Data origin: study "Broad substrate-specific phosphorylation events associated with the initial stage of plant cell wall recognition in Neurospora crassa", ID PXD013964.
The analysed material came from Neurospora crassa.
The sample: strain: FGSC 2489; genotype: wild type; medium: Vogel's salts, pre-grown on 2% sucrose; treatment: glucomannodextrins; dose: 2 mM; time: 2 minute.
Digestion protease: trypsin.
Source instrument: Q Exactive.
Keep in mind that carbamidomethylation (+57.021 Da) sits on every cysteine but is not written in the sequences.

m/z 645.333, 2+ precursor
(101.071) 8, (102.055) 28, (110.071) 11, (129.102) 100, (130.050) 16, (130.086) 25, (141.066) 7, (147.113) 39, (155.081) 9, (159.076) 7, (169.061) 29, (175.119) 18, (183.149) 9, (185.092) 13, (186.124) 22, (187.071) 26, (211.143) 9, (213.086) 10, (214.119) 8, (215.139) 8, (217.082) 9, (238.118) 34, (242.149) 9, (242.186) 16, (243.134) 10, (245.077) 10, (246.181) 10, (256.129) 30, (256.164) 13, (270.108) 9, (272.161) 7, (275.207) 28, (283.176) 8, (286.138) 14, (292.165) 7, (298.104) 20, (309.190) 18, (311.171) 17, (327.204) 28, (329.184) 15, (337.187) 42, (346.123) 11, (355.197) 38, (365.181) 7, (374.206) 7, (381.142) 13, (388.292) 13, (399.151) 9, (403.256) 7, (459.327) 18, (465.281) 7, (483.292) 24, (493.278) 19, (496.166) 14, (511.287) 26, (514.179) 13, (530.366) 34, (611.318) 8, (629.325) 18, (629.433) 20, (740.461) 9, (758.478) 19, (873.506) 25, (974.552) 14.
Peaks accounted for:
147.113	y1
275.207	y2
388.292	y3
459.327	y4
530.366	y5
629.433	y6
758.478	y7
873.506	y8
974.552	y9
187.071	b2
129.102	y1-H2O
130.086	y1-NH3
740.461	y7-H2O
169.061	b2-H2O
298.104	b3-H2O
399.151	b4-H2O
514.179	b5-H2O
102.055	a1
159.076	a2
242.149	int. VAA
256.164	int. AAL
346.123	int. ETD
Candidate: EGETDEVAALKK 99%
Modified residues: none
Explained intensity: 45%
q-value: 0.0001
Source protein: GrpE protein homolog, mitochondrial (grpe, Q9P5U4)
Position in protein: 67-78